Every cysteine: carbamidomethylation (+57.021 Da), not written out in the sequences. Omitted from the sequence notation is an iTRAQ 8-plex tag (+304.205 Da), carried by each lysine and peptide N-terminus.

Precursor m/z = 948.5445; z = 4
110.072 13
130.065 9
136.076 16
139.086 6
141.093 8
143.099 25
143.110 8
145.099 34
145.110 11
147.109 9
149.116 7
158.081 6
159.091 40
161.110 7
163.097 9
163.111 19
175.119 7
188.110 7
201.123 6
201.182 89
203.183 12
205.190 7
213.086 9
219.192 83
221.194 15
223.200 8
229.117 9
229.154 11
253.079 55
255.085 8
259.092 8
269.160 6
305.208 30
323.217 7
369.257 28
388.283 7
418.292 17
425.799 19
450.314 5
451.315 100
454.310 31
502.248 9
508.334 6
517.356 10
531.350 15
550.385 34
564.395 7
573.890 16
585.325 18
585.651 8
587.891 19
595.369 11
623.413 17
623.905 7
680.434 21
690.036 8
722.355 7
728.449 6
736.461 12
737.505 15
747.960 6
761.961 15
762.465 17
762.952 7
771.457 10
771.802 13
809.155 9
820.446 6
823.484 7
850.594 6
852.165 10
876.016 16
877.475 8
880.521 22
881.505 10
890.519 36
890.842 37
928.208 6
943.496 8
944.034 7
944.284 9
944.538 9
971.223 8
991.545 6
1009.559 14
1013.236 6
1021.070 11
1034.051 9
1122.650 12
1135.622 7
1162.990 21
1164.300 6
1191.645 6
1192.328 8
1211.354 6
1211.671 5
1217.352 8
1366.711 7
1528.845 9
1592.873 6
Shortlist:
1. KLGPGIANYLDKEIEDIEGSWVK	confident
Modifications: only the fixed ones
Calculated mass: 3790.1592 Da
Error: -2.7 ppm
Matched intensity: 41%
Neutral mass: 3790.149 Da
Matched peaks: y1 451.315, y2 550.385, y3 736.461, y4 823.484, y5 880.521, y6 1009.559, y7 1122.650, y9 1366.711, y12²⁺ 1021.070, b1 737.505, b1²⁺ 369.257, b2 850.594, b2²⁺ 425.799, b3²⁺ 454.310, b5²⁺ 531.350, b6²⁺ 587.891, b7²⁺ 623.413, b8²⁺ 680.434, b9²⁺ 761.961, b11²⁺ 876.016, b12³⁺ 728.449, b13³⁺ 771.457, b14³⁺ 809.155, b15³⁺ 852.165, b16³⁺ 890.519, b17³⁺ 928.208, b18³⁺ 971.223, y6-H2O 991.545, prec-H2O⁴⁺ 944.034, prec-NH3⁴⁺ 944.284, imm. Y 136.076, imm. W 159.091, b9²⁺ iso1 762.465, prec-NH3⁴⁺ iso1 944.538

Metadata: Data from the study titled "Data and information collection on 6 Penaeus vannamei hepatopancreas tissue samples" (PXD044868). The specimen is from Penaeus vannamei. Sample details: material: hepatopancreas; treatment: white spot syndrome virus infection; time: 12 h post infection. The enzyme used for digestion was trypsin. Instrument for these spectra: Q Exactive HF.